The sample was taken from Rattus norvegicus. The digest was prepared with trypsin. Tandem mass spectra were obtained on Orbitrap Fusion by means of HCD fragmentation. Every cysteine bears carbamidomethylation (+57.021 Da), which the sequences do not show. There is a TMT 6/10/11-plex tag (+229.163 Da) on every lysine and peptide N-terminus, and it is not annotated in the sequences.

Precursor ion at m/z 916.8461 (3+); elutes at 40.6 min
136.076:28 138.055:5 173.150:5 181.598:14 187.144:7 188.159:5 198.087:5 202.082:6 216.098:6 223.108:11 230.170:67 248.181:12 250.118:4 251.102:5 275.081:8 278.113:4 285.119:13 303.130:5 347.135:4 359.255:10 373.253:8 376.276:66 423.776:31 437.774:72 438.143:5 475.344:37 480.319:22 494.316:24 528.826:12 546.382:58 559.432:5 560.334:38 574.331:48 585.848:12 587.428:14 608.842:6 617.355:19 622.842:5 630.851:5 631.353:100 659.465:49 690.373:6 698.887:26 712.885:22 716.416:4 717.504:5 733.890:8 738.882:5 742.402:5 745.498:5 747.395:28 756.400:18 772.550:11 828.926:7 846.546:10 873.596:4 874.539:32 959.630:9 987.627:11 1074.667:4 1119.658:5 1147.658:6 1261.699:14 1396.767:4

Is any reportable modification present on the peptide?
No modifications to list.

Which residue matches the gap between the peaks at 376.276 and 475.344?
They sit 99.068 apart, and that matches valine (V) (residue mass 99.068).

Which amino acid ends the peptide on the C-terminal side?
Lysine, i.e. K.

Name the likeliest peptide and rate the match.
KGTEICNYSYSNTILAVK
P(correct): 0.98

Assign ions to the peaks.
136.076: Imm-Y
198.087: internal NT-H2O
202.082: internal SN
216.098: internal NT
223.108: internal YS-CO
230.170: cleaved tag
250.118: internal NY-CO
251.102: internal YS
275.081: internal CN
278.113: internal NY
285.119: internal SNT-H2O
303.130: internal SNT
373.253: b3^2
376.276: y1
437.774: b4^2
438.143: internal CNY
475.344: y2
494.316: b5^2
546.382: y3
559.432: a1
574.331: b6^2
587.428: b1
622.842: b7-NH3^2
631.353: b7^2
659.465: y4
712.885: b8^2
717.504: a3
745.498: b3
747.395: b9-H2O^2
756.400: b9^2
772.550: y5
828.926: b10-H2O^2
846.546: a4
873.596: y6
874.539: b4
959.630: a5
987.627: b5
1074.667: y8
1119.658: a6
1147.658: b6
1261.699: b7

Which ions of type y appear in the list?
y1, y2, y3, y4, y5, y6 and y8.